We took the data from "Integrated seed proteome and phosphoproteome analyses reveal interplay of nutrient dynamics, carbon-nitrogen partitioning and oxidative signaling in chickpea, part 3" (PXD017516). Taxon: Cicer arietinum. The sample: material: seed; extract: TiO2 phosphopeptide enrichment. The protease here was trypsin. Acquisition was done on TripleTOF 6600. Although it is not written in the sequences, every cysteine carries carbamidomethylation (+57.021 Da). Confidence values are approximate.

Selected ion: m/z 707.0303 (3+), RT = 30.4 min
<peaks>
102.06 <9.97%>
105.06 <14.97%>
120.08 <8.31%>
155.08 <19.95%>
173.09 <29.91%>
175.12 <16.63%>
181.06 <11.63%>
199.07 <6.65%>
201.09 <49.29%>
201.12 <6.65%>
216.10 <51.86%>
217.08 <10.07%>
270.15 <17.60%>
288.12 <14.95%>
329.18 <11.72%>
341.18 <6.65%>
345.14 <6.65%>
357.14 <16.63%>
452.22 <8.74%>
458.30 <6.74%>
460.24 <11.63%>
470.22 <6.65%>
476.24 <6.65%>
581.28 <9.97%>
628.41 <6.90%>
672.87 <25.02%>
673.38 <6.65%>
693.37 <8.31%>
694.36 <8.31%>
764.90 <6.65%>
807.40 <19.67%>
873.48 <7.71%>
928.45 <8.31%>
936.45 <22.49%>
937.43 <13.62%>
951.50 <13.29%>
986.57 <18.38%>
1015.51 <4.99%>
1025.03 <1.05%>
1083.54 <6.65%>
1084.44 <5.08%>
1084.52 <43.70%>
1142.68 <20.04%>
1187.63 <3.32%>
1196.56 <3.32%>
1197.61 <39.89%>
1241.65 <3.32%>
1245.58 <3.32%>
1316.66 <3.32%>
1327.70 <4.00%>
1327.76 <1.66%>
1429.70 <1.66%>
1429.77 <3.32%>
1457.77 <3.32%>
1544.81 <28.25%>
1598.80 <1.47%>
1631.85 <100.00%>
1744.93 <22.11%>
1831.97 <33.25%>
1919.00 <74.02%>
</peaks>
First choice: AESSLSEASDRPNFGLAVLR, 99%
Modifications: none | Chemical formula: C90H147N27O32 | Precursor mass error: -0.7 ppm | Matched intensity: 56% | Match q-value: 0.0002 | Residues the ladder does not order: A1-E2, E7-A8, S9-D10, P12-F14, G15-L19
Assigned peaks: 1631.85 [y15], 1919.00 [y18], 201.09 [b2], 1831.97 [y17], 173.09 [a2], 1544.81 [y14], 672.87 [y12++], 1744.93 [y16], 1142.68 [y10], 986.57 [y9], 175.12 [y1], 357.14 [b4-H2O], 288.12 [b3], 951.50 [y18-NH3++], 217.08 [internal-ES], 102.06 [Imm-E], 120.08 [Imm-F], 628.41 [y6], 199.07 [internal-ES-H2O], 201.12 [internal-SL], 470.22 [b5-H2O], 1015.51 [y19-H2O++], 1327.70 [y12-NH3]